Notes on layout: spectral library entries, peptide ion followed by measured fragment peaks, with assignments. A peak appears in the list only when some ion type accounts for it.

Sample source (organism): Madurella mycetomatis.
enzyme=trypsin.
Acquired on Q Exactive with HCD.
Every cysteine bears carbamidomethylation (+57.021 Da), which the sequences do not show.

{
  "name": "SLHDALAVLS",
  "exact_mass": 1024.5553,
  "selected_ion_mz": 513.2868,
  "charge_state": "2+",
  "peak_list": {"201.12": [139, "b2+"], "219.13": [243, "y2+"], "320.17": [339, "b3-H2O+"], "324.13": [181, "HDA internal"], "338.18": [298, "b3+"], "437.21": [200, "LHDA internal"], "453.21": [587, "b4+"], "524.24": [730, "b5+"], "609.33": [266, "a6+"], "637.33": [661, "b6+"], "680.37": [215, "a7+"], "708.36": [1000, "b7+"]}
}
Chance of being right: 0.99

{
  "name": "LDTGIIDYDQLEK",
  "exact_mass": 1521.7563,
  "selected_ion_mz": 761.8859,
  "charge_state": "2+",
  "peak_list": {"147.11": [288, "y1+"], "201.12": [602, "a2+"], "229.12": [878, "b2+"], "256.09": [598, "DTG-H2O internal"], "258.15": [282, "y2-H2O+"], "272.16": [301, "TGI internal"], "274.10": [330, "DTG internal"], "357.18": [269, "DQL internal"], "359.19": [273, "a4+"], "369.18": [402, "b4-H2O+"], "387.19": [482, "b4+"], "389.24": [326, "y3+"], "394.13": [287, "DYD internal"], "407.16": [337, "YDQ internal"], "472.28": [214, "a5+"], "482.26": [178, "b5-H2O+"], "499.28": [154, "y4-H2O+"], "500.27": [479, "b5+"], "507.21": [224, "IDYD internal"], "517.30": [306, "y4+"], "522.18": [338, "DYDQ internal"], "632.32": [220, "y5+"], "795.39": [544, "y6+"], "910.41": [737, "y7+"], "1023.50": [1000, "y8+"]}
}
Chance of being right: 0.99

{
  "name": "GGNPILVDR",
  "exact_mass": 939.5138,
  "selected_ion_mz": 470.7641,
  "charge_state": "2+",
  "peak_list": {"158.09": [215, "y1-NH3+"], "172.07": [78, "GN internal"], "175.12": [909, "y1+"], "183.15": [455, "PI-CO internal"], "211.14": [214, "PI internal"], "212.07": [77, "b3-NH3+"], "212.10": [67, "NP internal"], "227.18": [56, "IL internal"], "229.09": [174, "b3+"], "273.12": [190, "y2-NH3+"], "290.15": [119, "y2+"], "309.12": [41, "b4-NH3+"], "324.23": [107, "PIL internal"], "356.72": [45, "y6++"], "372.19": [58, "y3-NH3+"], "389.21": [282, "y3+"], "422.20": [52, "b5-NH3+"], "485.27": [57, "y4-NH3+"], "502.30": [1000, "y4+"], "598.36": [61, "y5-NH3+"], "615.38": [528, "y5+"], "712.43": [705, "y6+"]}
}
Chance of being right: 0.99

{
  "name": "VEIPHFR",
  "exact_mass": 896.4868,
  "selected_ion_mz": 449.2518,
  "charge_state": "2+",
  "peak_list": {"158.09": [178, "y1-NH3+"], "175.12": [774, "y1+"], "201.12": [903, "a2+"], "229.12": [735, "b2+"], "235.12": [455, "PH internal"], "278.65": [105, "y4++"], "285.13": [134, "HF internal"], "305.16": [121, "y2-NH3+"], "322.19": [242, "y2+"], "442.22": [229, "y3-NH3+"], "459.25": [263, "y3+"], "538.29": [119, "y4-H2O+"], "539.27": [102, "y4-NH3+"], "556.30": [1000, "y4+"], "669.38": [244, "y5+"], "798.42": [175, "y6+"]}
}
Chance of being right: 0.99

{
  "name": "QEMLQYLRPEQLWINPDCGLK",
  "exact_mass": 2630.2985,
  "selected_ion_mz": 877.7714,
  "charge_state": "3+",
  "peak_list": {"147.11": [107, "y1+"], "159.09": [521, "immonium W"], "212.10": [355, "NP internal"], "213.09": [288, "PD internal"], "218.06": [139, "CG internal"], "227.10": [115, "PE internal"], "230.11": [334, "a2+"], "240.10": [427, "b2-H2O+"], "241.08": [164, "b2-NH3+"], "242.15": [210, "LQ internal"], "258.11": [312, "b2+"], "331.14": [178, "CGL internal"], "355.16": [195, "PEQ internal"], "371.14": [143, "b3-H2O+"], "372.12": [253, "b3-NH3+"], "374.17": [257, "EML internal"], "389.15": [275, "b3+"], "430.14": [226, "PDCG internal"], "477.25": [553, "y4+"], "484.22": [120, "b4-H2O+"], "485.21": [192, "b4-NH3+"], "592.28": [245, "y5+"], "689.33": [1000, "y6+"], "803.37": [585, "y7+"], "863.45": [221, "y14++"], "916.45": [233, "y8+"], "1102.54": [232, "y9+"], "1512.77": [247, "b12-NH3+"]}
}
Chance of being right: 0.99